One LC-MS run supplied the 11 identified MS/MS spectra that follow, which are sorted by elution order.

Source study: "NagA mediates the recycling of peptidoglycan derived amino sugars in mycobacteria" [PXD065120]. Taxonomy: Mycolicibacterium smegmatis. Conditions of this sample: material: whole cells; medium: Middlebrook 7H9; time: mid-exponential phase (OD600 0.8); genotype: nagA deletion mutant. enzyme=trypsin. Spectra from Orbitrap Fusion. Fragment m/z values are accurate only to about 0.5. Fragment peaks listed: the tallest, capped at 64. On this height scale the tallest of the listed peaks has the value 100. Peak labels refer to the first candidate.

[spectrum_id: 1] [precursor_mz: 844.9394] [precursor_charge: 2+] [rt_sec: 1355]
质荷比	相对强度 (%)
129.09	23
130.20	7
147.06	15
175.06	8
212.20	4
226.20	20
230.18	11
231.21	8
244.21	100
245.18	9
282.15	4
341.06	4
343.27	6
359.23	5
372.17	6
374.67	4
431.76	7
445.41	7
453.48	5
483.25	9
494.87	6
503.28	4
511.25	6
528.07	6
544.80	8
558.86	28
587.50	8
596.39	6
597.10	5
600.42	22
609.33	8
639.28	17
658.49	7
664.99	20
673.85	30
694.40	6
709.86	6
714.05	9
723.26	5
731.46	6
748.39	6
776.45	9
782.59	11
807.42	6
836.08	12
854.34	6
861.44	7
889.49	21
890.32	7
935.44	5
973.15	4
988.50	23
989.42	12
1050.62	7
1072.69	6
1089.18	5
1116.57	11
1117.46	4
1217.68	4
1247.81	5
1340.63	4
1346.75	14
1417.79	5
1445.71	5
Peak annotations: 147.06: y1; 244.21: y2; 343.27: y3; 1050.62: y9; 658.49: y11^2; 511.25: b5; 639.28: b6; 776.45: b7; 889.49: b8; 988.50: b9; 1116.57: b10; 558.86: b10^2; 1217.68: b11; 609.33: b11^2; 1346.75: b12; 673.85: b12^2; 1445.71: b13; 129.09: y1-H2O; 226.20: y2-H2O; 600.42: b11-H2O^2; 664.99: b12-H2O^2; 483.25: a5; 748.39: a7; 861.44: a8; 1417.79: a13; 836.08: precursor-H2O^2; 890.32: b8 isotope; 989.42: b9 isotope; 1117.46: b10 isotope
Likeliest peptide: GSTQHQHLVQTEVPK (confidence 0.99)
Modified residues: none
Share of listed intensity explained: 68%
Cleavages seen: 11 of 14
Order not shown by the fragments: G1-Q4

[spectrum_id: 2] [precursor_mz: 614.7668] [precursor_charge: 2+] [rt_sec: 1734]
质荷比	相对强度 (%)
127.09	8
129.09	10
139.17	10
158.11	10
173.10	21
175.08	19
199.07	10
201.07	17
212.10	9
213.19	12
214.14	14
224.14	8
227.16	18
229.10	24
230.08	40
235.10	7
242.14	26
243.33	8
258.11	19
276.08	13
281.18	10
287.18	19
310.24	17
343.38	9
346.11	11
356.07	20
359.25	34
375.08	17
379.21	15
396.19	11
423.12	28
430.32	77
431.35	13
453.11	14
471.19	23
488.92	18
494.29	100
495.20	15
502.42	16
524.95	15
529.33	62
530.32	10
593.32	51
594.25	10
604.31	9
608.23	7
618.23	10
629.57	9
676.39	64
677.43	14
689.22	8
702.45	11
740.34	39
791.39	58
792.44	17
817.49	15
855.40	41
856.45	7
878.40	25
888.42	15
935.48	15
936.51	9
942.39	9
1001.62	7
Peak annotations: 175.08: y1; 423.12: y3; 494.29: y4; 593.32: y5; 740.34: y6; 855.40: y7; 942.39: y8; 230.08: b3; 287.18: b4; 158.11: y1-NH3; 212.10: b3-H2O; 356.07: b5-H2O; 471.19: b6-H2O; 618.23: b7-H2O; 346.11: a5; 608.23: a7; 495.20: y4 isotope; 594.25: y5 isotope; 856.45: y7 isotope
Likeliest peptide: GGDGSDFVATM[Oxidation]R (confidence 0.99)
Modified residues: oxidation on M11
Share of listed intensity explained: 36%
Cleavages seen: 8 of 11
Order not shown by the fragments: G1-D3, T10-M11

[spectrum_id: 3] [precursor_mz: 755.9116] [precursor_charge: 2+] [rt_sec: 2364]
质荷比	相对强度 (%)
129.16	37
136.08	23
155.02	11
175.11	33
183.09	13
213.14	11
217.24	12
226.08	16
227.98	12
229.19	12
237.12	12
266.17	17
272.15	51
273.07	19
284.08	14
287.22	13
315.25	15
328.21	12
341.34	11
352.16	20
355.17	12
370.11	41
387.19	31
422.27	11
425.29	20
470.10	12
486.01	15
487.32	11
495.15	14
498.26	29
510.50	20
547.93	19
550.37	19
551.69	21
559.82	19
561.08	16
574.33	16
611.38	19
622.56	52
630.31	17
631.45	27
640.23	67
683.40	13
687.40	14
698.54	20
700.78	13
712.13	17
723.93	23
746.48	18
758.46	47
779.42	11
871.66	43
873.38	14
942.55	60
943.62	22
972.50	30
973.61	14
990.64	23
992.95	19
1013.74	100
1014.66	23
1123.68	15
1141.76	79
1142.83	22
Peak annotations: 175.11: y1; 574.33: y5; 687.40: y6; 758.46: y7; 871.66: y8; 942.55: y9; 1013.74: y10; 1141.76: y11; 370.11: b3; 498.26: b4; 640.23: b6; 1123.68: y11-H2O; 352.16: b3-H2O; 470.10: a4; 943.62: y9 isotope; 1014.66: y10 isotope; 1142.83: y11 isotope
Likeliest peptide: MTHQAAIALGQTLR (confidence 0.99)
Modified residues: none
Share of listed intensity explained: 43%
Cleavages seen: 8 of 13
Order not shown by the fragments: M1-H3, G10-L13

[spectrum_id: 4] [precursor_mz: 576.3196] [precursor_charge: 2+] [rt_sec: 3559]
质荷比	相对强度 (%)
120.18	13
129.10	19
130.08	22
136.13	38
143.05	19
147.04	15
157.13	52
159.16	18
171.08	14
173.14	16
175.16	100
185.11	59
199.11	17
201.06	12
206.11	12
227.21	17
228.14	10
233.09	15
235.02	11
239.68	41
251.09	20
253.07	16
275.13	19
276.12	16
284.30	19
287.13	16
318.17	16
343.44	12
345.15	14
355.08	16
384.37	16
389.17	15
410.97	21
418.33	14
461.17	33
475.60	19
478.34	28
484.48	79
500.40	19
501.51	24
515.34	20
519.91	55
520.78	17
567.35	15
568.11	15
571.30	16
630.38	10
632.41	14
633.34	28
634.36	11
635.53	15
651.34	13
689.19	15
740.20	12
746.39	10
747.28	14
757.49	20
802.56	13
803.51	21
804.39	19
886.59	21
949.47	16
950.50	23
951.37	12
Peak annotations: 175.16: y1; 478.34: y3; 410.97: y7^2; 484.48: y8^2; 519.91: y9^2; 185.11: b2; 389.17: b4; 157.13: a2; 803.51: b8-H2O or y7-NH3; 567.35: precursor-H2O^2; 120.18: imm. F
Likeliest peptide: LAFGIGDFRR (confidence 0.99)
Modified residues: none
Share of listed intensity explained: 33%
Cleavages seen: 6 of 9
Order not shown by the fragments: I5-D7, F8-R9

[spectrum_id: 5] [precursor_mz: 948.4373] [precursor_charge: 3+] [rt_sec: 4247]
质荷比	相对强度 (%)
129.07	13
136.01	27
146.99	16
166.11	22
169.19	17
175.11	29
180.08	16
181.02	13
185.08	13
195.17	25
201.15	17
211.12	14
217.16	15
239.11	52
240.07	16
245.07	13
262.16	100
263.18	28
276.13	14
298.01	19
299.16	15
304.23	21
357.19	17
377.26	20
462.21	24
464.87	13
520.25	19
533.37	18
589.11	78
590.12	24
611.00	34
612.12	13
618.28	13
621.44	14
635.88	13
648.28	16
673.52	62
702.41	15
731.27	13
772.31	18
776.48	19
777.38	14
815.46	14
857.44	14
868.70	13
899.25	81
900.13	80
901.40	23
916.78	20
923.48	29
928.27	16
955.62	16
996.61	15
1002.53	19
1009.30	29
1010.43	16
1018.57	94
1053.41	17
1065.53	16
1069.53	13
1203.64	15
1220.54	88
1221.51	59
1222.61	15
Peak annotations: 175.11: y1; 304.23: y2; 217.16: y3^2; 520.25: y4; 648.28: y6; 776.48: y7; 923.48: y8; 462.21: y8^2; 1220.54: y11; 611.00: y11^2; 702.41: b7; 815.46: b8; 136.01: imm. Y; 1221.51: y11 isotope
Likeliest peptide: LM[Oxidation]QGQGAIIGAGAM[Oxidation]EYPAEFQGASEER (confidence 0.90)
Modified residues: oxidation on M2 and oxidation on M14
Share of listed intensity explained: 24%
Cleavages seen: 10 of 26
Order not shown by the fragments: L1-A7, I9-Y16, P17-E19, G22-A23

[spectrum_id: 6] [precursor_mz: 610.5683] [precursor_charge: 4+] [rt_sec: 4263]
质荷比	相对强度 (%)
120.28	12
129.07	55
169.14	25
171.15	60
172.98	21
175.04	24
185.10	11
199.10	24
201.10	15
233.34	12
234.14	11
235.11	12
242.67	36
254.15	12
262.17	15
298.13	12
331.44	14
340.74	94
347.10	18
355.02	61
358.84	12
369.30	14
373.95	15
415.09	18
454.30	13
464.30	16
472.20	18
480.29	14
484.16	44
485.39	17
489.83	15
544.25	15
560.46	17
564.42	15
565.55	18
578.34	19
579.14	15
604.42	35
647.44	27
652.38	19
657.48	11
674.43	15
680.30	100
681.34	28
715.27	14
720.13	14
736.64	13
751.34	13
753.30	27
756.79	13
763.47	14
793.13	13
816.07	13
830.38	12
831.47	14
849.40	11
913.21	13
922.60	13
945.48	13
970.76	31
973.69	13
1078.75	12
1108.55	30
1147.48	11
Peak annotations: 175.04: y1; 347.10: y3; 484.16: y4; 242.67: y4^2; 680.30: y6; 340.74: y6^2; 1108.55: y10; 604.42: y11^2; 970.76: y17^2; 199.10: b2; 657.48: b12-H2O^2; 171.15: a2; 472.20: a5; 681.34: y6 isotope
Likeliest peptide: TPTSLNFDDLKVGEELPVHTAR (confidence 0.99)
Modified residues: none
Share of listed intensity explained: 40%
Cleavages seen: 8 of 21
Order not shown by the fragments: T1-P2, T3-L5, N6-K11, G13-L16, P17-V18, T20-A21

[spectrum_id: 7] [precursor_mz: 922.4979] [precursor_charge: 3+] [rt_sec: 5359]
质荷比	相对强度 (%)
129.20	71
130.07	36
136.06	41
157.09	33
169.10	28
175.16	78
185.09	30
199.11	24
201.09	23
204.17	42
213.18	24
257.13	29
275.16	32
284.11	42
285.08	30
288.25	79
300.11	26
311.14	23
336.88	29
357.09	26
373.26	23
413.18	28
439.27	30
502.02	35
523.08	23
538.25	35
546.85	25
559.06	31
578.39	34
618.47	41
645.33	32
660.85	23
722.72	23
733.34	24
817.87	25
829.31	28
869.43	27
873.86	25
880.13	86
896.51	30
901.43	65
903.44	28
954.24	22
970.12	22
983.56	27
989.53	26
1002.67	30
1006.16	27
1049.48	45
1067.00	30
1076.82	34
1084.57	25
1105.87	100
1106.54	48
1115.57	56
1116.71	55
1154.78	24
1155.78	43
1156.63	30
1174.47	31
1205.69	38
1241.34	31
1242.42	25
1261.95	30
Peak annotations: 175.16: y1; 288.25: y2; 618.47: y5; 733.34: y6; 903.44: y8; 1115.57: y10; 1049.48: y20^2; 1105.87: y21^2; 1205.69: y23^2; 1241.34: y24^2; 1084.57: b12; 157.09: y1-H2O; 439.27: b6-H2O; 257.13: a4
Likeliest peptide: GGGLATVLSTARPGTVVLPDAVDNTDIR (confidence 0.90)
Modified residues: none
Share of listed intensity explained: 28%
Cleavages seen: 11 of 27
Order not shown by the fragments: G1-L4, T6-V7, S9-R12, P13-L18, P19-D20, A21-V22, N24-D26

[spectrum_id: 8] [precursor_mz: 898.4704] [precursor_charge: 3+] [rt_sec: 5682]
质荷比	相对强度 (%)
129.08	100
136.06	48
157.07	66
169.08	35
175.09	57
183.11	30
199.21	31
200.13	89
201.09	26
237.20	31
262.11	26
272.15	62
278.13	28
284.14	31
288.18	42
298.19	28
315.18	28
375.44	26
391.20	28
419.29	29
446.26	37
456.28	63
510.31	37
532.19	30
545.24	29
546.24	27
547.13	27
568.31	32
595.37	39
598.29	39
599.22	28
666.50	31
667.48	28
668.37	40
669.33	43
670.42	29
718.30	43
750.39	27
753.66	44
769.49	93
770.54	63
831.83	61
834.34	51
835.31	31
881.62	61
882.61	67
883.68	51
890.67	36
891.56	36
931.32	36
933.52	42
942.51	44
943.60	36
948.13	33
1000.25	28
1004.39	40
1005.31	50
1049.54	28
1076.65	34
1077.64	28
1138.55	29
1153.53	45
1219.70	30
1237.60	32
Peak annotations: 262.11: y2; 375.44: y3; 446.26: y4; 545.24: y5; 942.51: y8; 1004.39: y18^2; 157.07: b2; 272.15: b3; 750.39: b21^3; 129.08: a2 or y1-H2O; 136.06: imm. Y
Likeliest peptide: GVDTSNLLISADAHLLMPYHVAIDK (confidence 0.90)
Modified residues: none
Share of listed intensity explained: 19%
Cleavages seen: 8 of 24
Order not shown by the fragments: G1-V2, T4-L7, L8-M17, P18-H20, D24-K25

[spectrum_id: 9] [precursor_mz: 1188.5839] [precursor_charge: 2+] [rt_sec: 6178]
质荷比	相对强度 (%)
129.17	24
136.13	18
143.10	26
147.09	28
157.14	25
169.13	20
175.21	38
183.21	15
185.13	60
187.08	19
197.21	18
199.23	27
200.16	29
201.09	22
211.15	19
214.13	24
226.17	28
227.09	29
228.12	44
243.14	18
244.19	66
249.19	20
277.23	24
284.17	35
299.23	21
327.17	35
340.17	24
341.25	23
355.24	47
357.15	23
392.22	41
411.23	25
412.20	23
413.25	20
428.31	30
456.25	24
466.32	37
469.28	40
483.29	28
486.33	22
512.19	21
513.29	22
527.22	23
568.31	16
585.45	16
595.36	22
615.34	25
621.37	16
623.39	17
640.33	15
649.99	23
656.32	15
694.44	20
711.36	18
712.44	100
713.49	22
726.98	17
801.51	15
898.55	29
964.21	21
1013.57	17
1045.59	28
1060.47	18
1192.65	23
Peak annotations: 147.09: y1; 244.19: y2; 486.33: y4; 615.34: y5; 712.44: y6; 898.55: y8; 1045.59: y9; 1192.65: y10; 185.13: b2; 284.17: b3; 640.33: b6; 711.36: b7; 129.17: y1-H2O; 226.17: y2-H2O; 355.24: y3-H2O; 469.28: y4-NH3; 623.39: b6-NH3; 157.14: a2; 483.29: a5; 694.44: b7-NH3 or y6-H2O; 713.49: y6 isotope
Likeliest peptide: ALVNLEAEGADTFFGEPELEPK (confidence 0.98)
Modified residues: none
Share of listed intensity explained: 41%
Cleavages seen: 12 of 21
Order not shown by the fragments: A1-L2, N4-E6, E8-T12, G15-E16, L19-E20

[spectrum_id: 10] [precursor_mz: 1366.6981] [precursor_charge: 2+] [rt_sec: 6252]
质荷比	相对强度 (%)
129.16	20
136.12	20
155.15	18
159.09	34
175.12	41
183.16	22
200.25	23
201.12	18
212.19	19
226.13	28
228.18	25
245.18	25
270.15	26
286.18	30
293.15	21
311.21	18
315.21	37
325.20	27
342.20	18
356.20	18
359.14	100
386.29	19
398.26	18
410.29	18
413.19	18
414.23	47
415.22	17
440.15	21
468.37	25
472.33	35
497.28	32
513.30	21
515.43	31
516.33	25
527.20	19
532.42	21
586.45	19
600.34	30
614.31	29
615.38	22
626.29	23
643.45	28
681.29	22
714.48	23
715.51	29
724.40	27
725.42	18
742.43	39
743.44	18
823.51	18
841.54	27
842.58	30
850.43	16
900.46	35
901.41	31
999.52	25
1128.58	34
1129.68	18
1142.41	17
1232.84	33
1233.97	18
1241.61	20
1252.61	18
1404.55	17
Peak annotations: 175.12: y1; 359.14: y3; 472.33: y4; 715.51: y6; 900.46: y8; 999.52: y9; 1128.58: y10; 1241.61: y11; 515.43: b4; 643.45: b5; 742.43: b6; 841.54: b7; 245.18: y2-NH3; 342.20: y3-NH3; 212.19: b2-H2O; 311.21: b3-H2O; 497.28: b4-H2O; 626.29: b5-NH3; 724.40: b6-H2O; 823.51: b7-H2O; 714.48: a6; 136.12: imm. Y; 159.09: imm. W; 743.44: b6 isotope; 1129.68: y10 isotope
Likeliest peptide: KTVWQVVSDGLDYIEVGQNEIPSR (confidence 0.99)
Modified residues: none
Share of listed intensity explained: 45%
Cleavages seen: 12 of 23
Order not shown by the fragments: K1-W4, S8-Y13, G17-Q18, N19-E20, P22-S23

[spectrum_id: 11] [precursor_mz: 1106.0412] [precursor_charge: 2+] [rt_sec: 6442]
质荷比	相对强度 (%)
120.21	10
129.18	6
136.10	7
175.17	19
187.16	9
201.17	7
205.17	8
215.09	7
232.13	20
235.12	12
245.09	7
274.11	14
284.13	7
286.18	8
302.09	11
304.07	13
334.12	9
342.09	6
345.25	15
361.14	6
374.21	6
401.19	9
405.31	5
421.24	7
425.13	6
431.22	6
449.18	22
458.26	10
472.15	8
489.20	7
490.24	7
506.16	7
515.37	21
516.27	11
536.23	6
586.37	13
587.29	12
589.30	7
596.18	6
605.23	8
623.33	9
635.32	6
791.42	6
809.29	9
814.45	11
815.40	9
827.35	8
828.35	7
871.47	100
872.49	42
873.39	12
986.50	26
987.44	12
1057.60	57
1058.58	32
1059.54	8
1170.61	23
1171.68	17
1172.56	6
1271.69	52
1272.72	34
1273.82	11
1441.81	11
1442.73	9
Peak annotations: 232.13: y2; 345.25: y3; 458.26: y4; 515.37: y5; 586.37: y6; 814.45: y8; 871.47: y9; 986.50: y10; 1057.60: y11; 1170.61: y12; 1271.69: y13; 1441.81: y15; 623.33: b6; 827.35: b8; 215.09: y2-NH3; 304.07: b3-H2O; 361.14: b4-H2O; 490.24: b5-H2O; 605.23: b6-H2O; 809.29: b8-H2O; 175.17: y1 or b2; 120.21: imm. F; 872.49: y9 isotope; 987.44: y10 isotope; 1058.58: y11 isotope; 1171.68: y12 isotope; 1272.72: y13 isotope; 1442.73: y15 isotope
Likeliest peptide: SSFGEDFGITIADGPMAGLLGR (confidence 0.99)
Modified residues: none
Share of listed intensity explained: 67%
Cleavages seen: 14 of 21
Order not shown by the fragments: S1-D6, P15-M16, G21-R22